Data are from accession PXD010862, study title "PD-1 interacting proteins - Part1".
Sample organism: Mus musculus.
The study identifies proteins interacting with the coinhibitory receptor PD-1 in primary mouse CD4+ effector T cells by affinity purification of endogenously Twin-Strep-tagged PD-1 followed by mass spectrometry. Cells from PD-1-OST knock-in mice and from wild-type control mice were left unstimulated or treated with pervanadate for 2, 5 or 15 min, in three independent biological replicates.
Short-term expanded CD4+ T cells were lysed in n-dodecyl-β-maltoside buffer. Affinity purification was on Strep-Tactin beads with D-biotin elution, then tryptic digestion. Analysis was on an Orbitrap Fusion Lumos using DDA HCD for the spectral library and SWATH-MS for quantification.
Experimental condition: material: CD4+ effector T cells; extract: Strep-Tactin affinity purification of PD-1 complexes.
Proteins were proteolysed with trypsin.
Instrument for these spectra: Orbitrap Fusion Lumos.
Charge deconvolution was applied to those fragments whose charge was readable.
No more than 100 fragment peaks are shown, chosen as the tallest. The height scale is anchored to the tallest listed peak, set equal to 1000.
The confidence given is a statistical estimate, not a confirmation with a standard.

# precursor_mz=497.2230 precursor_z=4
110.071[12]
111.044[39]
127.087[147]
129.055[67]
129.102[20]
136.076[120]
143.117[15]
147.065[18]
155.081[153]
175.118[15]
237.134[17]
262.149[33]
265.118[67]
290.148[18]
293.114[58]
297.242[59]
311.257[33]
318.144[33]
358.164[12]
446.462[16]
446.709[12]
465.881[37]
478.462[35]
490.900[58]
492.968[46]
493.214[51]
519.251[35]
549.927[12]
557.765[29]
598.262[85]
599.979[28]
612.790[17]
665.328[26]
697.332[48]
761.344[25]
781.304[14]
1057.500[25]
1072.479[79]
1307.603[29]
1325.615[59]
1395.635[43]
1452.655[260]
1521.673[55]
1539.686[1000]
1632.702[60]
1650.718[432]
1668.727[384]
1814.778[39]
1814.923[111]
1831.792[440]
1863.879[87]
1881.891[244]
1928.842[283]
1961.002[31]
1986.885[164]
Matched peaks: {"Imm-H": 110.071, "a2": 127.087, "Imm-Y": 136.076, "b2": 155.081, "y1": 175.118, "y2": 262.149, "int(YE-CO)": 265.118, "a3": 290.148, "int(YE)": 293.114, "b3": 318.144, "y13 3+": 465.881, "precursor-NH3 4+": 492.968, "precursor-NH3 4+ iso1": 493.214, "y4": 519.251, "y10 2+": 557.765, "y15-H2O 2+": 761.344, "y13": 1395.635, "y14": 1452.655, "y15-H2O": 1521.673, "y15": 1539.686, "y16-H2O": 1650.718, "y16": 1668.727, "y17-NH3": 1814.778, "y17": 1831.792, "y18": 1928.842}
Assignment: GPYESGSGHSSGLGH[Carbamidomethyl]QESR (40%) / GPYESGSGH[Carbamidomethyl]SSGLGHQESR (25%)
Neutral mass: 1984.863 Da